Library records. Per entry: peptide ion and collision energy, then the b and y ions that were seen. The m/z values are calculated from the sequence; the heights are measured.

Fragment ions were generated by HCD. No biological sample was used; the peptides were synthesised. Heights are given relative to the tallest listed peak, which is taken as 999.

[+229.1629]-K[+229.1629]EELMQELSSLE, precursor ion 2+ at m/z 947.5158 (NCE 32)
[
1459.823	20 = b8
1346.739	40 = b7
1217.696	40 = b6
1089.638	50 = b5
958.597	40 = b4
873.989	30 = b11^2
845.513	40 = b3
817.447	150 = b10^2
773.931	370 = b9^2
730.415	569 = b8^2
673.873	999 = b7^2
609.352	270 = b6^2
587.428	30 = b1
548.293	10 = y5
435.209	20 = y4
348.177	20 = y3
261.145	90 = y2
148.060	40 = y1
]

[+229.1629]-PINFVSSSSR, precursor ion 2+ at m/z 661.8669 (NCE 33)
[
1061.583	160 = b8
996.511	170 = y9
974.551	190 = b7
887.519	340 = b6
883.427	539 = y8
800.487	430 = b5
769.384	310 = y7
701.418	759 = b4
622.315	260 = y6
554.350	519 = b3
523.247	260 = y5
440.307	480 = b2
436.215	120 = y4
349.183	110 = y3
327.223	70 = b1
262.151	90 = y2
175.119	999 = y1
]

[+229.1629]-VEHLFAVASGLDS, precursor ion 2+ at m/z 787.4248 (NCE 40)
[
1025.598	33 = b7
926.530	143 = b6
855.493	176 = b5
708.424	340 = b4
595.340	999 = b3
548.821	22 = b8^2
513.303	77 = b7^2
463.768	966 = b6^2
458.281	340 = b2
329.239	77 = b1
221.077	88 = y2
106.050	22 = y1
]

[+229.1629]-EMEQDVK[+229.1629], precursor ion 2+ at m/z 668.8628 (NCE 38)
[
978.513	210 = y6
961.450	210 = b6
862.381	999 = b5
847.472	140 = y5
747.354	170 = b4
718.430	140 = y4
619.296	290 = b3
590.371	160 = y3
490.253	230 = b2
475.344	909 = y2
376.276	609 = y1
359.213	579 = b1
]

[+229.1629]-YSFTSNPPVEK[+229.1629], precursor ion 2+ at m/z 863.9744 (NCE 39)
[
1100.615	40 = y8
1026.509	40 = b7
999.567	60 = y7
929.457	380 = b6
912.535	40 = y6
815.414	180 = b5
798.492	999 = y5
728.382	230 = b4
701.440	350 = y4
627.334	270 = b3
604.387	90 = y3
505.318	320 = y2
480.266	430 = b2
399.750	30 = y5^2
393.234	460 = b1
376.276	539 = y1
]

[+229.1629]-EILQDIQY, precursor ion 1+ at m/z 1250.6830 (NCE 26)
[
1069.609	270 = b7
941.551	529 = b6
828.466	999 = b5
713.440	350 = b4
666.309	30 = y5
585.381	360 = b3
472.297	330 = b2
359.213	190 = b1
310.140	50 = y2
]